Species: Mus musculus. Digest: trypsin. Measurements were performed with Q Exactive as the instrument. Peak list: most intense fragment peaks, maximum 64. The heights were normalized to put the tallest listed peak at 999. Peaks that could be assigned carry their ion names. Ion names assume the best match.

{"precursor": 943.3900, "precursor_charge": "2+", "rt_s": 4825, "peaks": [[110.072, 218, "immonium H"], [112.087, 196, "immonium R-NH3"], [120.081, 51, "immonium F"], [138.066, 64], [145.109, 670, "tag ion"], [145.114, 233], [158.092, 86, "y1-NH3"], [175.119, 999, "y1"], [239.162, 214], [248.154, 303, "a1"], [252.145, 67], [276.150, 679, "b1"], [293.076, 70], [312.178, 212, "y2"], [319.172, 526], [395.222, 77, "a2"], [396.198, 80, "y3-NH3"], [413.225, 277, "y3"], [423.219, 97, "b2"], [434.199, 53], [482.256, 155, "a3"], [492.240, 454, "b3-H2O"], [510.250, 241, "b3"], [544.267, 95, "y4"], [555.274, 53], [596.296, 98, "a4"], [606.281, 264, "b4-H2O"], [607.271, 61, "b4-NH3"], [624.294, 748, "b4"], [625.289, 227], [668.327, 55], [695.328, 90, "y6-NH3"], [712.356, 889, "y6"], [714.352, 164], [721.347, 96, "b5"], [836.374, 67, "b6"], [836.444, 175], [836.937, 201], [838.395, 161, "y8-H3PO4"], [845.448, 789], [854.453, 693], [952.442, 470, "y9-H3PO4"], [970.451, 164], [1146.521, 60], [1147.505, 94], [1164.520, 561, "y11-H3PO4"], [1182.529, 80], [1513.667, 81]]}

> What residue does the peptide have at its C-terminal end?
Arginine, i.e. R.

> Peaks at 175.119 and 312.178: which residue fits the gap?
The gap equals 137.059 and corresponds to histidine (H), which has a residue mass of 137.059.

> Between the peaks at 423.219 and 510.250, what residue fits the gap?
The residue matching the gap of 87.031 is serine (S), residue mass 87.032.

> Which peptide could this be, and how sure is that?
[iTRAQ4plex]-MFSNPDNGS[Phospho]PAMTHR (highly likely, 90%)

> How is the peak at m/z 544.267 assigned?
It is y4 at m/z 544.267: the last 4 residues (MTHR), charge 1+.

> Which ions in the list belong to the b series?
b1, b2, b3, b4, b5 and b6.

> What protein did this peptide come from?
Electrogenic sodium bicarbonate cotransporter 1 (Slc4a4, O88343), residues 237 to 251.

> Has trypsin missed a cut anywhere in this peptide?
Missed sites: 0.